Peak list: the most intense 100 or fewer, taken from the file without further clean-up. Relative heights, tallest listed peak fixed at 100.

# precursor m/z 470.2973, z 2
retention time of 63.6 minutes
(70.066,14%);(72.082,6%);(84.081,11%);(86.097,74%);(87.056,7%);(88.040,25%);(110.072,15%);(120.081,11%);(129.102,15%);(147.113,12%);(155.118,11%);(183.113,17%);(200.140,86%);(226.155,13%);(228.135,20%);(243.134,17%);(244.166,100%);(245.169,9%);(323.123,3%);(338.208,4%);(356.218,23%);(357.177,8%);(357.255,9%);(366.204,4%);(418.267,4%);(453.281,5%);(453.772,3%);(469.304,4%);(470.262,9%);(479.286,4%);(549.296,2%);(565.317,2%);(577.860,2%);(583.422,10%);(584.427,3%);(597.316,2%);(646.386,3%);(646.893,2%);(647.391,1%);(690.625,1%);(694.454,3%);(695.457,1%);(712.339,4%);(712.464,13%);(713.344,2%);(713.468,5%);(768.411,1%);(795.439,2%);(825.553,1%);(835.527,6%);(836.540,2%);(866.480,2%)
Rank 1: NLELLIPK (99%)
Theoretical neutral mass: 938.5801 Da
Backbone bonds with an ion: 5 of 7
Protein match: Zinc finger protein 105 (Zfp105, G3X9I0)
Species: Mus musculus
Stretches of unproven order: none
Fragment annotation: 147.113 -> y1 | 244.166 -> y2 | 583.422 -> y5 | 712.464 -> y6 | 825.553 -> y7 | 228.135 -> b2 | 357.177 -> b3 | 129.102 -> y1-H2O | 226.155 -> y2-H2O | 694.454 -> y6-H2O | 87.056 -> a1 | 200.140 -> a2 | 243.134 -> int(LE) | 338.208 -> int(LEL-H2O) | 356.218 -> int(LEL) | 469.304 -> int(LELL) | 70.066 -> P immonium | 84.081 -> K-NH3 immonium | 86.097 -> L/I immonium | 245.169 -> y2 M+1 | 584.427 -> y5 M+1 | 695.457 -> y6-H2O M+1 | 713.468 -> y6 M+1

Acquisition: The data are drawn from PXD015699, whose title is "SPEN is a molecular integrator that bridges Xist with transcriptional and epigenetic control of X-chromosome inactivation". Sample species: Mus musculus. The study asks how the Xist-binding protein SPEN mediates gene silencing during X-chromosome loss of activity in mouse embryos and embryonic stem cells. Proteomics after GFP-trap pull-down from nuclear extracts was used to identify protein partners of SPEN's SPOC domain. Conditions of this sample: material: nuclear extract; extract: GFP-trap immunoprecipitate. Peptides were produced with trypsin as the protease. Recorded with HCD fragmentation (instrument: Q Exactive HF-X).